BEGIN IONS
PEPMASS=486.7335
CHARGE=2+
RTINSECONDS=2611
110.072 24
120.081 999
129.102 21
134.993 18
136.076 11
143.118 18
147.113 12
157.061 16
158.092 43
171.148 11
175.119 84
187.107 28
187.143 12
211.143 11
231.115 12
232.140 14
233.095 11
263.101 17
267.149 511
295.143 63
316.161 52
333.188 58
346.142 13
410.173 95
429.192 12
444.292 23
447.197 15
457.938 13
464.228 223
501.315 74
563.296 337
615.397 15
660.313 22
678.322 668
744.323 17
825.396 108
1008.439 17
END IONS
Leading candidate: FFDVMTGR, 99%
Formula: C44H65N11O12S
Precursor error: -1.1 ppm
Protein's organism: Homo sapiens
Observed mass: 971.452 Da
Labelled peaks: 175.119 is y1; 232.140 is y2; 333.188 is y3; 464.228 is y4; 563.296 is y5; 678.322 is y6; 825.396 is y7; 295.143 is b2; 410.173 is b3; 158.092 is y1-NH3; 316.161 is y3-NH3; 447.197 is y4-NH3; 660.313 is y6-H2O; 267.149 is a2; 231.115 is int. VM; 233.095 is int. MT; 263.101 is int. FD; 346.142 is int. DVM; 120.081 is Imm-F

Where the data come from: The sample is from Homo sapiens. For these spectra the fragmentation method was HCD.